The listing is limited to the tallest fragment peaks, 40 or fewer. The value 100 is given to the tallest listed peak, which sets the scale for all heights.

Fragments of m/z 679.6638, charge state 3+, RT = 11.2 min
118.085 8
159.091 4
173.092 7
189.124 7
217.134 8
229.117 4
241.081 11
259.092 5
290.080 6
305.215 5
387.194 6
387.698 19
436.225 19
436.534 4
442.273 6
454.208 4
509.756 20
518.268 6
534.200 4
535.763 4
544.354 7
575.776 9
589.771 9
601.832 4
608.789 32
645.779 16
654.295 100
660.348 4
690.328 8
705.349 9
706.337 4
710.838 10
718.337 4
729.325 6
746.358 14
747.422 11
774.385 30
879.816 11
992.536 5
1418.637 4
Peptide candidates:
#1 [TMTpro]-HSMNPFC[Carbamidomethyl]EIAVEEAV (99%)
Mods: a TMTpro tag on the N-terminus and carbamidomethylation on C7
Calculated monoisotopic mass: 2035.9668 Da
Precursor mass error: +1.4 ppm
Intensity explained: 65%
Backbone bonds with an ion: 11 of 14
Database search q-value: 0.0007
Protein's organism: Homo sapiens
Observed mass: 2035.970 Da
Peptide ends: one end was not made by the enzyme
Stretches of unproven order: S2-M3, V11-E13
Ions assigned:
mz,ion
118.09,y1
189.12,y2
229.12,int. VE
241.08,int. EE-H2O
259.09,int. EE
290.08,int. C[Carbamidomethyl]E
305.22,intact tag
387.70,b4^2
436.23,b5^2
442.27,b1
509.76,b6^2
534.20,int. PFC[Carbamidomethyl]E
589.77,b7^2
645.78,b8-NH3^2
654.30,b8^2
660.35,b3
710.84,b9^2
746.36,b10^2
774.39,b4

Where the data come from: Species sampled: Homo sapiens. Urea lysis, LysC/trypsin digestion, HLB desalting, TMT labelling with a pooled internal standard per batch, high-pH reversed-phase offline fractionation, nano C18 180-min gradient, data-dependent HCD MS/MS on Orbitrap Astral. Recorded for this sample: run type: fraction series; material: spinal cord tissue; extract: high-pH reversed-phase peptide fraction; fraction: 60. Digestion was done with trypsin. Acquisition: HCD on Orbitrap Astral.